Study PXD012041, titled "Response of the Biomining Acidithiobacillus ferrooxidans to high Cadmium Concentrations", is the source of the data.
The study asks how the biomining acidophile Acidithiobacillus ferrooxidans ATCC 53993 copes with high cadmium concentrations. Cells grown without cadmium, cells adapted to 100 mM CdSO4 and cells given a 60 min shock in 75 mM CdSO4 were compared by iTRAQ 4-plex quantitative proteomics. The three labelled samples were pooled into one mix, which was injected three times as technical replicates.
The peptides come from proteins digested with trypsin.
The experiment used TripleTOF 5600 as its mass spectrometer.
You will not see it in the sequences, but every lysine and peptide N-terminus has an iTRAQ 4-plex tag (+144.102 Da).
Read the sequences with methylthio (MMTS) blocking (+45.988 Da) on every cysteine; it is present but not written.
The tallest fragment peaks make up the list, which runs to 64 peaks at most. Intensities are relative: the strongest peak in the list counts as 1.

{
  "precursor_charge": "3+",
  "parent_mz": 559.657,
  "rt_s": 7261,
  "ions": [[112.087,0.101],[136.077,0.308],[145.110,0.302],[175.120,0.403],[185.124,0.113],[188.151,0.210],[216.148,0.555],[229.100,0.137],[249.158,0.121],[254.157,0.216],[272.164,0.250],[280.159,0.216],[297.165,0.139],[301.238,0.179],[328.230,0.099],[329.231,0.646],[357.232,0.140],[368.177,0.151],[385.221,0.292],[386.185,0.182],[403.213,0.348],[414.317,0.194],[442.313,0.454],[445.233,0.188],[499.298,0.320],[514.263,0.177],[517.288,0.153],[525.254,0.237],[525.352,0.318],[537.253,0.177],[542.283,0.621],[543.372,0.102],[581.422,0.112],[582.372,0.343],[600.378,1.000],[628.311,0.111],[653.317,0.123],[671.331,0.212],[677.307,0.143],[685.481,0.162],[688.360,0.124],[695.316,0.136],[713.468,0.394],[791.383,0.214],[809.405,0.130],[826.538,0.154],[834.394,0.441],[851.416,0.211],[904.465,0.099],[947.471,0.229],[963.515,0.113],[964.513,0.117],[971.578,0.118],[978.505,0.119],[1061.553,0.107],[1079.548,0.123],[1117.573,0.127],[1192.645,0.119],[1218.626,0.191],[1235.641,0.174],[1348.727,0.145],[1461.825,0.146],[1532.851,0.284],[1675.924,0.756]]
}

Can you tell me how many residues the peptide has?
13 residues in total.

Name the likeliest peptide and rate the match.
* ALLTGLLYEPMRR: 99%

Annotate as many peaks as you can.
Imm-R-NH3 (112.087); Imm-Y (136.077); tag ion (145.110); y_1 (175.120); a_1 (188.151); b_1 (216.148); int(PM) (229.100); y_4^2 (280.159); a_2 (301.238); b_2 (329.231); a_3 (414.317); b_3 (442.313); y_3-NH3 (445.233); b_4-H2O (525.352); y_4-NH3 (542.283); b_4 (543.372); b_5-H2O (582.372); b_5 (600.378); y_5-NH3 (671.331); y_5 (688.360); b_6 (713.468); b_7 (826.538); y_6-NH3 (834.394); y_6 (851.416); y_7-NH3 (947.471); y_7 (964.513); y_9-NH3 (1117.573); y_10-NH3 (1218.626); y_10 (1235.641); y_11 (1348.727); y_12 (1461.825)

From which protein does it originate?
Uncharacterized protein (DN052_07885, A0A2W1K320), residues 18 to 30.

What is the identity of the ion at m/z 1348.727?
Peak at m/z 1348.727, assigned y_11: the last 11 residues (LTGLLYEPMRR), charge 1+.

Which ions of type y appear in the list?
y1, y4, y5, y6, y7, y10, y11 and y12.

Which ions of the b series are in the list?
b1, b2, b3, b4, b5, b6 and b7.